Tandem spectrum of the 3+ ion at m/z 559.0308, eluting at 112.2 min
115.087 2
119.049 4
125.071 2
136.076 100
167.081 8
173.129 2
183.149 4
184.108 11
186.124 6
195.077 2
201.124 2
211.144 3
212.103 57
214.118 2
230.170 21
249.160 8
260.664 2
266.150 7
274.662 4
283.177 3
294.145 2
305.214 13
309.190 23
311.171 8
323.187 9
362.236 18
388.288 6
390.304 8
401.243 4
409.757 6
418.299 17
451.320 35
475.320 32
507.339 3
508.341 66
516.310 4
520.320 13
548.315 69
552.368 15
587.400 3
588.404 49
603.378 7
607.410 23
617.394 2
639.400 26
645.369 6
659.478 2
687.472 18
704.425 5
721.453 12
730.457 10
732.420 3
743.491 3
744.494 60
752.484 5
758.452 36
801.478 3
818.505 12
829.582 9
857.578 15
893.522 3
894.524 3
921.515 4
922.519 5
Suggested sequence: (tmtpro)-IGIVGLPNVGK(tmtpro) [very high]
Theoretical neutral mass: 1674.0689 Da; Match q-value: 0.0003; Species: Homo sapiens
Peak assignments:
m/z 508.34: y2
m/z 744.49: b5
m/z 588.40: b3
m/z 451.32: y1
m/z 475.32: b2
m/z 607.41: y3
m/z 687.47: b4
m/z 418.30: b1
m/z 857.58: b6
m/z 305.21: cleaved tag
m/z 818.51: y5
m/z 721.45: y4
m/z 829.58: a6
m/z 390.30: a1
m/z 311.17: internal-PNV
m/z 409.76: y5^2+
m/z 704.43: y4-NH3
m/z 401.24: y5-NH3^2+
m/z 801.48: y5-NH3
m/z 659.48: a4

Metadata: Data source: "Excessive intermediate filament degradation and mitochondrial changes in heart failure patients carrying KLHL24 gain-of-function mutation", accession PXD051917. The sample derives from Homo sapiens. Digested with trypsin. MS2 spectra: HCD, acquired on Orbitrap Exploris 480.